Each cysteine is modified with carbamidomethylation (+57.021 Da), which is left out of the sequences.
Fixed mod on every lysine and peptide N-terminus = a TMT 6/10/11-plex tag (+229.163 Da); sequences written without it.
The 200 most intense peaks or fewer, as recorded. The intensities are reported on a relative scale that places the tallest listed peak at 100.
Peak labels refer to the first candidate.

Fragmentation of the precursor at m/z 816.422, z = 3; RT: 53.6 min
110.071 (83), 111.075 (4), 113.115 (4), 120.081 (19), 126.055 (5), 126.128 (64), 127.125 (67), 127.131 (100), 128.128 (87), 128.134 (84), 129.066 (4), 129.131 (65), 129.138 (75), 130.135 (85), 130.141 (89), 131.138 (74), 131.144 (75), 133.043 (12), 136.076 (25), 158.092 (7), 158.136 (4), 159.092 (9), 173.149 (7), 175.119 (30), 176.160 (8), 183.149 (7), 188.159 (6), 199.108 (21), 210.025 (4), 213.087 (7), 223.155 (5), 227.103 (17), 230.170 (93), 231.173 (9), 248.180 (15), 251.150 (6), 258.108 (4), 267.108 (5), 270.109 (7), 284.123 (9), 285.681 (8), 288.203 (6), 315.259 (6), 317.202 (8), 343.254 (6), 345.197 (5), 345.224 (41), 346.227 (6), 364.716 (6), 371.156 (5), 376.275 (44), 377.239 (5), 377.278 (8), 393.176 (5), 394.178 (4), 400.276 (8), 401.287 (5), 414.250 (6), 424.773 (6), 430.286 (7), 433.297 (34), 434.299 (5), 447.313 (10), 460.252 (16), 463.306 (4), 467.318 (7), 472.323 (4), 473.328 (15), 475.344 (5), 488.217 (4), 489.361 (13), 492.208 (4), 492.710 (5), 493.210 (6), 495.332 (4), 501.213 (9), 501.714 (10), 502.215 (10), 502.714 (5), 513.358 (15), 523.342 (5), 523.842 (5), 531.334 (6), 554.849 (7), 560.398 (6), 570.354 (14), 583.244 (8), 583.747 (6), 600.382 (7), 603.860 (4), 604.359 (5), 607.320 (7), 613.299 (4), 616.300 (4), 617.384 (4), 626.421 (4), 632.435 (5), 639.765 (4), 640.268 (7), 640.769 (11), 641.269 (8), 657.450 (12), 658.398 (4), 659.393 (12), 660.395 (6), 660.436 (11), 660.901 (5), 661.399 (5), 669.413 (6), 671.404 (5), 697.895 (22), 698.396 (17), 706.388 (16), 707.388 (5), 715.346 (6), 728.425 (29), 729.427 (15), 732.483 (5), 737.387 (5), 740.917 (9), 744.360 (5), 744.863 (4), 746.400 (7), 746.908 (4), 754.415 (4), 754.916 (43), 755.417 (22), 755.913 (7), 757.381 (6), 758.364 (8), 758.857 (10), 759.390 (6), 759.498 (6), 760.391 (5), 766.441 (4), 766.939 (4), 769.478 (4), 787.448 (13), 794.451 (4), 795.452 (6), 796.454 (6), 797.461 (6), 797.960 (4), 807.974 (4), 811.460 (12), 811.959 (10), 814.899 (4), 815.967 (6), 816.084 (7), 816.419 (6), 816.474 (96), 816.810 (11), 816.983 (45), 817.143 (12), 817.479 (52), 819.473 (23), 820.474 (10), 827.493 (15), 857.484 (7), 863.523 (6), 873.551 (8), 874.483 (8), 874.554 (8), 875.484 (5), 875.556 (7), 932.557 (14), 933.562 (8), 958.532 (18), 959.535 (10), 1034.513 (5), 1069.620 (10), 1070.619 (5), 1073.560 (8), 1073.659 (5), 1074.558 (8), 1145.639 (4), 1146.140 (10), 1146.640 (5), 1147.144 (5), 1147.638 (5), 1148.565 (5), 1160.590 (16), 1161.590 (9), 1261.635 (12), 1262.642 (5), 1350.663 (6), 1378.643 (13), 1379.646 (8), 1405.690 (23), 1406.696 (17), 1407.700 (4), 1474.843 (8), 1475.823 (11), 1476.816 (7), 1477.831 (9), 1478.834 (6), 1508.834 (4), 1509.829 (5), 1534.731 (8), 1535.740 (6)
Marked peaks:
* 175.12 = y1 +R
* 288.20 = y2 +I
* 345.22 = y3 +G
* 460.25 = y4 +N[Deamidated]
* 607.32 = y5 +F
* 706.39 = y6 +V
* 819.47 = y7 +I
* 932.56 = y8 +L
* 1069.62 = y9 +H
* 343.25 = b1 +L
* 430.29 = b2 +S
* 531.33 = b3 +T
* 659.39 = b4 +Q
* 787.45 = b5 +Q
* 874.48 = b6 +S
* 1034.51 = b7 +C
* 1148.57 = b8 +N
* 1378.64 = b10 +TE
* 158.09 = y1-NH3
* 315.26 = a1
* 816.42 = prec 3+
* 463.31 = internal HLIV
* 110.07 = Imm-H
* 120.08 = Imm-F
* 133.04 = Imm-C(cam)
* 230.17 = tag ion
* 126.13 = reporter
* 127.13 = reporter
* 127.13 = reporter
* 128.13 = reporter
* 128.13 = reporter
* 129.13 = reporter
* 129.14 = reporter
* 130.14 = reporter
* 130.14 = reporter
* 131.14 = reporter
* 131.14 = reporter
* 111.08 = Imm-H 13C
* 231.17 = tag ion 13C
* 346.23 = y3 13C
* 660.40 = b4 13C
* 661.40 = b4 13C2
* 707.39 = y6 13C
* 820.47 = y7 13C
* 875.48 = b6 13C
* 933.56 = y8 13C
* 1070.62 = y9 13C
* 1379.65 = b10 13C
Top hit: LSTQQSCNTEHLIVFN[Deamidated]GIR (99%)
Mods: deamidation on N16
Explained intensity: 49%
Bond coverage: 17 of 18
Protein: Cubilin (Cubn, Q9JLB4)
Residues: 2499-2517
Protein's organism: Mus musculus
Order not fixed by the main ion series: T9-E10

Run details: Sample organism: Mus musculus. Sample details: strain: C57BL/6N; sex: male and female mixed in TMT set. The enzyme used for digestion was trypsin. The spectra come from Orbitrap Exploris 240, and fragmentation was by HCD.